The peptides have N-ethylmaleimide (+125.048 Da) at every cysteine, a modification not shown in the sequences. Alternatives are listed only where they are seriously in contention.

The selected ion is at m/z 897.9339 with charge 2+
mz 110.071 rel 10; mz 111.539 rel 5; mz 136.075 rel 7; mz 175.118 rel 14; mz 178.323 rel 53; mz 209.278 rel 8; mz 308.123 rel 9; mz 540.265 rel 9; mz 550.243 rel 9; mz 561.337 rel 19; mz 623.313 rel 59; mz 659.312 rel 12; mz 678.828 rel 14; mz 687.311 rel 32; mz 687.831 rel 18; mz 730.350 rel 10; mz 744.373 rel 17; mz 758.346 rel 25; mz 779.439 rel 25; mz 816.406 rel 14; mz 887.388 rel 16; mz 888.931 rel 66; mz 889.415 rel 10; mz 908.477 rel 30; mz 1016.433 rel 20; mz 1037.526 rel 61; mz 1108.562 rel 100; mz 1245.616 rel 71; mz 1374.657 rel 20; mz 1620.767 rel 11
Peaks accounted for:
110.071 H immonium
136.075 Y immonium
175.118 y1
308.123 b3
550.243 b5
561.337 y5
623.313 y11^2+
659.312 a6
678.828 y12-H2O^2+
687.311 b6
687.831 y12^2+
730.350 a7
744.373 y13^2+
758.346 b7
779.439 y7
816.406 y15^2+
887.388 b8
888.931 parent-H2O^2+
889.415 parent-NH3^2+
908.477 y8
1016.433 b9
1037.526 y9
1108.562 y10
1245.616 y11
1374.657 y12
1620.767 b15
ID: YGSLEHAEEAFSSVIR, high
Molecular formula: C79H119N21O27
Error: -2.9 ppm
Share of listed intensity explained: 90%
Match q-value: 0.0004
Residues the ladder does not order: G2-S3, A10-F11, S12-I15

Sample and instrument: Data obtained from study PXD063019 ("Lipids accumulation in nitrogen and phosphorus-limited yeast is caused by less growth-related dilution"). Organisms in this study: Yarrowia lipolytica and Rhodotorula toruloides. Experimental condition: strain: IFO0880; material: cells; method: label-free data-dependent acquisition, Orbitrap Fusion Lumos. enzyme=trypsin. MS2 fragmentation method: HCD.